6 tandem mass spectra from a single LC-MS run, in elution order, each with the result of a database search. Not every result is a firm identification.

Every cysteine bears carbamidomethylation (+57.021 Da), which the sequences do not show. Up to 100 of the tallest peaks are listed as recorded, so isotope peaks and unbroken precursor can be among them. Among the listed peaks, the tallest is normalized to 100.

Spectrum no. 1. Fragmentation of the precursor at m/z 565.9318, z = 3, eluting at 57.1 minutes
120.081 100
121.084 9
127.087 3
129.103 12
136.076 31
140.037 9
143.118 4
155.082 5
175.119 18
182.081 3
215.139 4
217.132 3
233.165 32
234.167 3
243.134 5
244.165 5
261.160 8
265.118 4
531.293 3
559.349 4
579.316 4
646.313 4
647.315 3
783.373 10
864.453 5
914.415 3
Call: FLEYAGTMHDALGDR (90%)
Intensity explained: 79% | Bonds covered: 6 of 14 | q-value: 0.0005
Marked peaks:
y1 175.12
y5 531.29
y6 646.31
y7 783.37
y8 914.42
b2 261.16
a2 233.17
internal LE-CO 215.14
internal LE 243.13
imm F 120.08
imm Y 136.08
imm F isotope 121.08
a2 isotope 234.17
y6 isotope 647.32

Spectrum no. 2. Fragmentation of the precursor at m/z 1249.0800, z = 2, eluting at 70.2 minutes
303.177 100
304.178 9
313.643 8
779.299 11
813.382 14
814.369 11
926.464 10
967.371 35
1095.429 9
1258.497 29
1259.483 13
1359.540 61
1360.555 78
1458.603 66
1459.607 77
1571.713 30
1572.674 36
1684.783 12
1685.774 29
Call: IADAEGQQLIVTYQGMCSGGDQR (90%)
Intensity explained: 85% | Bonds covered: 9 of 22 | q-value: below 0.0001
Marked peaks:
y2 303.18
y7 779.30
y9 967.37
y10 1095.43
y11 1258.50
y12 1359.54
y13 1458.60
y14 1571.71
y15 1684.78
b8 813.38
b9 926.46
y2 isotope 304.18
y12 isotope 1360.56
y13 isotope 1459.61

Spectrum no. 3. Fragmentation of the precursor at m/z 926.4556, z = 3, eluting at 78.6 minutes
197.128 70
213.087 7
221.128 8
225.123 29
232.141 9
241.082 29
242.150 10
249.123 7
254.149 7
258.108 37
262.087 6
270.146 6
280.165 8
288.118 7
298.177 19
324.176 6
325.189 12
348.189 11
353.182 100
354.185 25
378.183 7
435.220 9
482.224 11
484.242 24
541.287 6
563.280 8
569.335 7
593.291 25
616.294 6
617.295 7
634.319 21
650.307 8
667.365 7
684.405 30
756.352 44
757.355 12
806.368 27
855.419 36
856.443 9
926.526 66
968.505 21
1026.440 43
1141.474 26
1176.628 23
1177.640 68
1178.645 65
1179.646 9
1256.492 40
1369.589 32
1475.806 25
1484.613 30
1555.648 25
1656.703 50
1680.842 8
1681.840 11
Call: [Gln->pyro-Glu]-QLQEPAYFHPDKDGSLLVYGTSGSGK (90%)
Intensity explained: 34% | Bonds covered: 11 of 25 | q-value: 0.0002
Marked peaks:
y4 348.19
y5 435.22
y7 593.29
y8 756.35
y9 855.42
y10 968.51
y17 1680.84
b2 225.12
b3 353.18
b4 482.22
b6 650.31
a2 197.13
a3 325.19
b3 isotope 354.19
y8 isotope 757.36
y17 isotope 1681.84

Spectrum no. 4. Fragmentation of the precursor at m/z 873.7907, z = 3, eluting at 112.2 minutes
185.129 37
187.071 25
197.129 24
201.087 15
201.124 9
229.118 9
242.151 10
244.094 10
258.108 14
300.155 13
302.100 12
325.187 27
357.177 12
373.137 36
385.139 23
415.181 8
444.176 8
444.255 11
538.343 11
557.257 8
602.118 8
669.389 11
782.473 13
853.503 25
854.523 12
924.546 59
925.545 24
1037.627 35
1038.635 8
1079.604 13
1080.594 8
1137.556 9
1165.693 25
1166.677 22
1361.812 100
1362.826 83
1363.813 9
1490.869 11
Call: ALDGEAVDESAAEPVQLAALMHLLR (50%); else ALDGEAVEESAGEPVQLAALMHLLR (40%)
Marked peaks under the best match:
y4 538.34
y5 669.39
y6 782.47
y7 853.50
y8 924.55
y9 1037.63
y10 1165.69
y12 1361.81
y13 1490.87
b2 185.13
b3 300.16
b4 357.18
b6 557.26
internal GE 187.07
internal PV 197.13
internal EA 201.09
internal LD-CO 201.12
internal LD 229.12
internal QL 242.15
internal GEA 258.11
internal DGE 302.10
internal PVQ 325.19
internal DGEA 373.14
internal LDGE 415.18
y8 isotope 925.55
y9 isotope 1038.64
y12 isotope 1362.83

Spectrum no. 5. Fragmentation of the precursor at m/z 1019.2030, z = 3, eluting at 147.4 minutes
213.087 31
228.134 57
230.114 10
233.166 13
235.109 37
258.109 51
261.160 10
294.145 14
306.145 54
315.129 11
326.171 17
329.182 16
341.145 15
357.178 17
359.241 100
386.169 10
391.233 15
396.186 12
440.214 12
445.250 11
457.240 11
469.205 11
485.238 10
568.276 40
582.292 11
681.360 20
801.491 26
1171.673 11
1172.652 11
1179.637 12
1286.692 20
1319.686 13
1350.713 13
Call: VGAEGATIATAVLNALSDDDVRDLITDLAR (60%)
Marked peaks:
y3 359.24
y7 801.49
y10 1171.67
y11 1286.69
b3 228.13
b4 357.18
b6 485.24
y4-NH3 457.24
b5-H2O 396.19
b7-H2O 568.28
b8-H2O 681.36
a4 329.18
internal GAT 230.11
internal GAE 258.11
internal GAEG 315.13

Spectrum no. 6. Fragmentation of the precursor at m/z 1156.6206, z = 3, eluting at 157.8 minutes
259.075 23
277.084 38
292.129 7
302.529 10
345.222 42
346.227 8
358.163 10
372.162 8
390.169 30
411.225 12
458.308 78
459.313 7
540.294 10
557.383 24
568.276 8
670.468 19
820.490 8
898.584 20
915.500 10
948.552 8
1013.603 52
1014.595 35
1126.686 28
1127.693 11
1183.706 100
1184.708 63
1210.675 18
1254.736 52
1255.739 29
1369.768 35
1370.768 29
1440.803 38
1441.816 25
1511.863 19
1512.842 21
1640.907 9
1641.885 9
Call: EM[Oxidation]LPVVDKPAIQYVVEEAADAGIDDILVIIGR (90%)
Intensity explained: 86% | Bonds covered: 15 of 31 | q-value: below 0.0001
Marked peaks:
y3 345.22
y4 458.31
y5 557.38
y6 670.47
y8 898.58
y9 1013.60
y10 1126.69
y11 1183.71
y12 1254.74
y13 1369.77
y14 1440.80
y15 1511.86
y16 1640.91
b2 277.08
b3 390.17
b2-H2O 259.08
b3-H2O 372.16
b5-H2O 568.28
internal QY 292.13
internal VEE 358.16
internal PVVD 411.23
y3 isotope 346.23
y4 isotope 459.31
y10 isotope 1127.69
y11 isotope 1184.71
y12 isotope 1255.74
y13 isotope 1370.77
y14 isotope 1441.82

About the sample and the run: This sample is of Microbacterium sp. origin. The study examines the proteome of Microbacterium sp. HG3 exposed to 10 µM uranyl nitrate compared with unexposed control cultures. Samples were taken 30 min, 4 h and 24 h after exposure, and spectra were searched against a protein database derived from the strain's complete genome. Experimental condition: strain: HG3. The digestion used trypsin. Which instrument? Q Exactive HF.